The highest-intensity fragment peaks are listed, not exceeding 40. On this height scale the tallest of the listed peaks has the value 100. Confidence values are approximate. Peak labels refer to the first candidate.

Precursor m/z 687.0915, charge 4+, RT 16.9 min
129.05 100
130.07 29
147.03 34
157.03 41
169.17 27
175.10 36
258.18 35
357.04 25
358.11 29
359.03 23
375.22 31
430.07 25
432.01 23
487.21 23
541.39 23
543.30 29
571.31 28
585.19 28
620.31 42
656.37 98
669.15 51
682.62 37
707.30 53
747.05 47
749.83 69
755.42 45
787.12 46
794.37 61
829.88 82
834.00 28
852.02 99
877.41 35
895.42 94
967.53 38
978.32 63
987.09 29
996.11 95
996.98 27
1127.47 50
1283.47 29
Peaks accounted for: 147.03 (y1 +K), 375.22 (y3 +VE), 620.31 (y6 +SSA), 707.30 (y7 +S), 794.37 (y8 +S), 895.42 (y9 +T), 1283.47 (y13), 749.83 (y15++ +SK), 852.02 (y17++ +GF), 967.53 (y20++ +GSS), 996.11 (y21++ +G), 543.30 (b5), 656.37 (b6 +L), 755.42 (b7 +V), 129.05 (y1-H2O), 358.11 (y3-NH3), 877.41 (y9-H2O), 987.09 (y21-H2O++), 157.03 (a2 or b3++), 682.62 (parent-H2O++++)
Rank 1: ALKETLVGGSSGFSKEN[+0.9840]GSTSSSSAVEK [high]
PTMs: deamidation on N17 | Error: +0.6 ppm | Explained intensity: 60% | Cleavages seen: 13 of 27 | Order taken from the database: A1-T5, G9-S11, G12-F13, S14-K15, E16-S19, S23-A25, V26-E27

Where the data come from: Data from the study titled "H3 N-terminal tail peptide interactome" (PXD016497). Biological source: Xenopus laevis. Streptavidin beads carrying biotinylated H3.3 tail peptides incubated with interphase or mitotic egg extracts, washed, on-bead trypsin/LysC digestion, C18 StageTip desalting; RSLCnano nanoLC coupled to an Orbitrap Fusion Tribrid; Sequest HF search (Proteome Discoverer). Sample conditions: material: egg extract; extract: biotinylated H3.3 N-terminal tail peptide pull-down, streptavidin beads. Enzyme used for proteolysis: trypsin. Fragmented using HCD. MS2 resolution: low (0.5 m/z tolerance).